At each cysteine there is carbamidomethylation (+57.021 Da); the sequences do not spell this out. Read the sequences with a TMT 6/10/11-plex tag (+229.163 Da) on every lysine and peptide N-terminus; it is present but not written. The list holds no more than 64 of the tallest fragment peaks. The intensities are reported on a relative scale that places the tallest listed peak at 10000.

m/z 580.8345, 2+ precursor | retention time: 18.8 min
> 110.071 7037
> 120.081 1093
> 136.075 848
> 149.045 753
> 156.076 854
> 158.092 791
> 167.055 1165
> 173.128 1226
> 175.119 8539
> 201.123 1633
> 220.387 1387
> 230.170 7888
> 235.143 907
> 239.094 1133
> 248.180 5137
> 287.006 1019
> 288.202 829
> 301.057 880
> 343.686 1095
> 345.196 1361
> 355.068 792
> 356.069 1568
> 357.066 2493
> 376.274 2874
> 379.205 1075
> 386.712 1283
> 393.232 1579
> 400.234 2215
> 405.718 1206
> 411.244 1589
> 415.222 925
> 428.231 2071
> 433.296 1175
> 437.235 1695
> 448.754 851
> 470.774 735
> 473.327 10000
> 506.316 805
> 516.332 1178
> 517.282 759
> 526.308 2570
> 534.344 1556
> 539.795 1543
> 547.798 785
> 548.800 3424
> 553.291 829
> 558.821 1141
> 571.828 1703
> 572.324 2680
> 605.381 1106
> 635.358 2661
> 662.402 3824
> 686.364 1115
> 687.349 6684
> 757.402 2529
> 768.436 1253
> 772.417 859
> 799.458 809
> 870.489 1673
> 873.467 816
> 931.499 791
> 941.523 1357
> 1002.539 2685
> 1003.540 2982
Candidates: {"YLEHTLR": 0.99}
Modifications: only the fixed ones
Formula: C50[13C]4H86N13[15N]O14
Theoretical neutral mass: 1159.6552 Da
Matched intensity: 35%
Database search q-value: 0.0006
Protein match: Adenylosuccinate synthetase (purA, A0ABX6NJT5)
Location: 402-408
Organism: Oceanidesulfovibrio marinus
Order not shown by the fragments: none
What each peak is:
> 110.071 7037 (imm(H))
> 120.081 1093 (unknown)
> 136.075 848 (imm(Y))
> 149.045 753 (unknown)
> 156.076 854 (unknown)
> 158.092 791 (y1-NH3)
> 167.055 1165 (unknown)
> 173.128 1226 (unknown)
> 175.119 8539 (y1)
> 201.123 1633 (unknown)
> 220.387 1387 (unknown)
> 230.170 7888 (tag ion)
> 235.143 907 (unknown)
> 239.094 1133 (unknown)
> 248.180 5137 (unknown)
> 287.006 1019 (unknown)
> 288.202 829 (y2)
> 301.057 880 (unknown)
> 343.686 1095 (unknown)
> 345.196 1361 (unknown)
> 355.068 792 (unknown)
> 356.069 1568 (unknown)
> 357.066 2493 (unknown)
> 376.274 2874 (unknown)
> 379.205 1075 (unknown)
> 386.712 1283 (b4^2)
> 393.232 1579 (b1)
> 400.234 2215 (unknown)
> 405.718 1206 (unknown)
> 411.244 1589 (unknown)
> 415.222 925 (unknown)
> 428.231 2071 (b5-H2O^2)
> 433.296 1175 (unknown)
> 437.235 1695 (b5^2)
> 448.754 851 (unknown)
> 470.774 735 (unknown)
> 473.327 10000 (unknown)
> 506.316 805 (b2)
> 516.332 1178 (unknown)
> 517.282 759 (unknown)
> 526.308 2570 (y4)
> 534.344 1556 (unknown)
> 539.795 1543 (unknown)
> 547.798 785 (unknown)
> 548.800 3424 (unknown)
> 553.291 829 (unknown)
> 558.821 1141 (unknown)
> 571.828 1703 (parent-H2O^2)
> 572.324 2680 (parent-NH3^2)
> 605.381 1106 (unknown)
> 635.358 2661 (b3)
> 662.402 3824 (unknown)
> 686.364 1115 (unknown)
> 687.349 6684 (unknown)
> 757.402 2529 (unknown)
> 768.436 1253 (y6)
> 772.417 859 (b4)
> 799.458 809 (unknown)
> 870.489 1673 (unknown)
> 873.467 816 (b5)
> 931.499 791 (unknown)
> 941.523 1357 (unknown)
> 1002.539 2685 (unknown)
> 1003.540 2982 (unknown)

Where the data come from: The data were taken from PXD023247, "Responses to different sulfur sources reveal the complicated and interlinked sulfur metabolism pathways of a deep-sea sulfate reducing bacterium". The sample derives from Oceanidesulfovibrio marinus. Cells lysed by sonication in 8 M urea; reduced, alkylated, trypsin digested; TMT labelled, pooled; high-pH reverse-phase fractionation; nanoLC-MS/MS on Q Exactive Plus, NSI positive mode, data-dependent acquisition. Digestion was done with trypsin. Mass spectrometer: Q Exactive Plus. Fragmentation method: HCD.